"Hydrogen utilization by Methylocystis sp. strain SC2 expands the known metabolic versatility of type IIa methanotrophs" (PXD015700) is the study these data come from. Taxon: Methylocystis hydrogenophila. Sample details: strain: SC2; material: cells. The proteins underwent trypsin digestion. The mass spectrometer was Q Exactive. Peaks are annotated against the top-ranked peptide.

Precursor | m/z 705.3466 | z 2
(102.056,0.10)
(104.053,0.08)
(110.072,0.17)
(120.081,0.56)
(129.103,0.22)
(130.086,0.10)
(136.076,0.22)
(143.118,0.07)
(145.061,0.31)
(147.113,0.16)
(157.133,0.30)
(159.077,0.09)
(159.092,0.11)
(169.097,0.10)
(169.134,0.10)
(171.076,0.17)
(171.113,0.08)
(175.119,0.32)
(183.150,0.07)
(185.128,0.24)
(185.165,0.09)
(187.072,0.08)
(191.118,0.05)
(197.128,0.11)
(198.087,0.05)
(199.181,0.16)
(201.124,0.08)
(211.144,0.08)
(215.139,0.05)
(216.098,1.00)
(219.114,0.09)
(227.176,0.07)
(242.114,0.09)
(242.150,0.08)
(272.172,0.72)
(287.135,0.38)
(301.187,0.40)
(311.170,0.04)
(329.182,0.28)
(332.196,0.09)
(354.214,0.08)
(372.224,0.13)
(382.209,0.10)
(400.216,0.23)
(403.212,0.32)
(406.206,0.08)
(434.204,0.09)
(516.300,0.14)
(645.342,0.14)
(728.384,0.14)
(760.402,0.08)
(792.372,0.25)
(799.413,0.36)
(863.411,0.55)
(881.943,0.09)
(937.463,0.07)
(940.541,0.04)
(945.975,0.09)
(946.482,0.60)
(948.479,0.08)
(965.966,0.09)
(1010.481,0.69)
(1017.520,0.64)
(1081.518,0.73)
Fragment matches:
m/z 175.119: y1 +R
m/z 272.172: y2 +P
m/z 403.212: y3 +M
m/z 516.300: y4 +L
m/z 645.342: y5 +E
m/z 792.372: y6 +M(+15.99)
m/z 863.411: y7 +A
m/z 1010.481: y8 +F
m/z 1081.518: y9 +A
m/z 145.061: b2 +SG
m/z 216.098: b3 +A
m/z 329.182: b4 +I
m/z 400.216: b5 +A
m/z 799.413: y7-CH4SO
m/z 946.482: y8-CH4SO
m/z 1017.520: y9-CH4SO
m/z 198.087: b3-H2O
m/z 311.170: b4-H2O
m/z 382.209: b5-H2O
m/z 301.187: a4
m/z 372.224: a5
m/z 157.133: internal AI-CO
m/z 185.128: internal AI
m/z 191.118: internal AF-CO
m/z 219.114: internal AF
m/z 242.150: internal GAI
m/z 332.196: internal IAF
m/z 102.056: Imm-E
m/z 104.053: Imm-M
m/z 120.081: Imm-F
Peptide candidates: {"SGAIAFAM(+15.99)ELMPR": 0.99}
Modified residues: oxidation on M8; Precursor mass error: -4.0 ppm; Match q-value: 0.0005